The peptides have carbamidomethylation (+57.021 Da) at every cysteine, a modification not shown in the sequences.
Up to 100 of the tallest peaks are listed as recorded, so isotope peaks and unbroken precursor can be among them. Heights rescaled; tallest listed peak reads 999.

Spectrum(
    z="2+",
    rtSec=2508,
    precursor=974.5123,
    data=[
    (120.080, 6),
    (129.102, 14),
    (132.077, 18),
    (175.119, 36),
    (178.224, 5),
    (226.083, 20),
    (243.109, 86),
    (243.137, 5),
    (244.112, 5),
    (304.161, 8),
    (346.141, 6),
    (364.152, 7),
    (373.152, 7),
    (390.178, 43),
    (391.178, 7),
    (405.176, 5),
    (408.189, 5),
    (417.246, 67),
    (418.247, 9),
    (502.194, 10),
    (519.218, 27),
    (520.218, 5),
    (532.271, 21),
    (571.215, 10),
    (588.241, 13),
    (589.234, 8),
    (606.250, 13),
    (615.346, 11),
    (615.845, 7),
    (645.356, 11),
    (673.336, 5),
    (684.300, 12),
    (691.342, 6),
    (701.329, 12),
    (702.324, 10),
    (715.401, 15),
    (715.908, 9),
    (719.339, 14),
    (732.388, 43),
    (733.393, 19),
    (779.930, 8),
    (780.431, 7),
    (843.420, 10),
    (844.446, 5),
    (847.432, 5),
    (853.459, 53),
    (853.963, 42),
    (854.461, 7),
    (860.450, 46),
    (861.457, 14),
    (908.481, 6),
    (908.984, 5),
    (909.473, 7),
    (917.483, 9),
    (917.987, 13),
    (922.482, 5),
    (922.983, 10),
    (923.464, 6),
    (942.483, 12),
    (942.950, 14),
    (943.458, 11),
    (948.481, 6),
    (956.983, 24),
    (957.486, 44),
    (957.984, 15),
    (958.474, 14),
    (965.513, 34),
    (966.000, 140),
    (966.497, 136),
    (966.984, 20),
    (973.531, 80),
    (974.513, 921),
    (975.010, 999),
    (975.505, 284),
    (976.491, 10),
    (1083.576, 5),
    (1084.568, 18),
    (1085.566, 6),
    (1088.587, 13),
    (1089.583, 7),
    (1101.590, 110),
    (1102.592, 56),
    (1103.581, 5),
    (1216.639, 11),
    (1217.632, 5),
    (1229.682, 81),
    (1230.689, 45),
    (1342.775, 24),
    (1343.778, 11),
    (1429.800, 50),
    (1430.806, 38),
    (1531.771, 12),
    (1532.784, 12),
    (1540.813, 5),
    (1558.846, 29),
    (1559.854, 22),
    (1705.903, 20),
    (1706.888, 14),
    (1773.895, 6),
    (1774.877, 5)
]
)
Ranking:
- NQFESLKQLQSLDLER - 99%
Modified residues: none
Elemental formula: C84H138N24O29
Intensity explained: 92%
Bond coverage: 14 of 15
Stretches of unproven order: Q8-L9
Marked peaks: y1 (175.119), y2 (304.161), y3 (417.246), y4 (532.271), y5 (645.356), y6 (732.388), y7 (860.450), y9 (1101.590), y10 (1229.682), y10^2 (615.346), y11 (1342.775), y12 (1429.800), y12^2 (715.401), y13 (1558.846), y13^2 (779.930), y14 (1705.903), y14^2 (853.459), y15^2 (917.483), b2 (243.109), b3 (390.178), b4 (519.218), b5 (606.250), b6 (719.339), b7 (847.432), b9 (1088.587), b10 (1216.639), b13 (1531.771), b15 (1773.895), y7-NH3 (843.420), y9-H2O (1083.576), y9-NH3 (1084.568), y13-H2O (1540.813), y14-H2O^2 (844.446), y15-H2O^2 (908.481), b2-NH3 (226.083), b3-NH3 (373.152), b4-NH3 (502.194), b5-H2O (588.241), b5-NH3 (589.234), b6-H2O (701.329), b8-H2O (957.486), a6 (691.342), prec-H2O^2 (965.513), prec-NH3^2 (966.000), prec^2 (974.513), int FES-H2O (346.141), int FES (364.152), int QFE (405.176), imm(F) (120.080), b2 13C (244.112), b3 13C (391.178), y3 13C (418.247), b4 13C (520.218), y10^2 13C (615.845), y12^2 13C (715.908), y6 13C (733.393), y13^2 13C (780.431), y14^2 13C (853.963), y14^2 13C2 (854.461), y7 13C (861.457), y15-H2O^2 13C (908.984), y15^2 13C (917.987), prec-NH3^2 13C (966.497), prec^2 13C (975.010), prec^2 13C2 (975.505), y9-NH3 13C (1085.566), b9 13C (1089.583), y9 13C (1102.592), b10 13C (1217.632), y10 13C (1230.689), y11 13C (1343.778), y12 13C (1430.806), b13 13C (1532.784), y13 13C (1559.854)

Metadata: The sample: run type: standard. Acquired with HCD fragmentation. Source: synthetic peptides.